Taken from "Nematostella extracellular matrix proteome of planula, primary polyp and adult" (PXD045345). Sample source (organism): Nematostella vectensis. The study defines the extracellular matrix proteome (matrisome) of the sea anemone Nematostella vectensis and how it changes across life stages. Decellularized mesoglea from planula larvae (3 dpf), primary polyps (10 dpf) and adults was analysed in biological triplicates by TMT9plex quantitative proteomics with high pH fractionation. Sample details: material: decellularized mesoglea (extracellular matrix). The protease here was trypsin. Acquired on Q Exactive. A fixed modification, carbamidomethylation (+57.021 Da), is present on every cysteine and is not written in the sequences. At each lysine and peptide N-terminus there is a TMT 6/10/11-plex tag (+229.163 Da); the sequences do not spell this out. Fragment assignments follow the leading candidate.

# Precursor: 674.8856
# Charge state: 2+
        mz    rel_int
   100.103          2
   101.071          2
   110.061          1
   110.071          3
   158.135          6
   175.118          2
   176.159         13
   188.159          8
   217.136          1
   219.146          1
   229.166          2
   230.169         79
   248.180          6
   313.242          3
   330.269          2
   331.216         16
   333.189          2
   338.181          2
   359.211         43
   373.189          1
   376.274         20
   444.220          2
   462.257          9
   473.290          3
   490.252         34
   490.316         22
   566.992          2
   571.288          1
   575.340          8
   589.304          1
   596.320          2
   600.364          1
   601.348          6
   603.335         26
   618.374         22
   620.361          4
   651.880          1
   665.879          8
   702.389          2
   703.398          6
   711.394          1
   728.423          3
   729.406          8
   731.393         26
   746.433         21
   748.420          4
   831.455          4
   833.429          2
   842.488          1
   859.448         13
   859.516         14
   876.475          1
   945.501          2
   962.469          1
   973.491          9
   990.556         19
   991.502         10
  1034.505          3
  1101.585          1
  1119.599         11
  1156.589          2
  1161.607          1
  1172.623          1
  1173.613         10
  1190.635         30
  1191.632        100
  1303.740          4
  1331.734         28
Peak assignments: 376.27: y1, 490.32: y2, 618.37: y3, 746.43: y4, 859.52: y5, 990.56: y6, 359.21: b1, 490.25: b2, 603.34: b3, 731.39: b4, 859.45: b5, 973.49: b6, 473.29: y2-NH3, 600.36: y3-H2O, 601.35: y3-NH3, 728.42: y4-H2O, 729.41: y4-NH3, 842.49: y5-NH3, 331.22: a1, 462.26: a2, 575.34: a3, 703.40: a4, 831.46: a5, 945.50: a6, 665.88: p-H2O^2+, 373.19: MLQ internal, 101.07: imm(Q), 230.17: tag ion
Best hit: EMLQQNK
Estimated confidence: 99%
Other contenders: -
Mods: only the fixed ones; Elemental formula: C52[13C]8H103N13[15N]2O17S; Share of listed intensity explained: 61%; Cleavages seen: 6 of 6; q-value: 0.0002; Observed mass: 1347.757 Da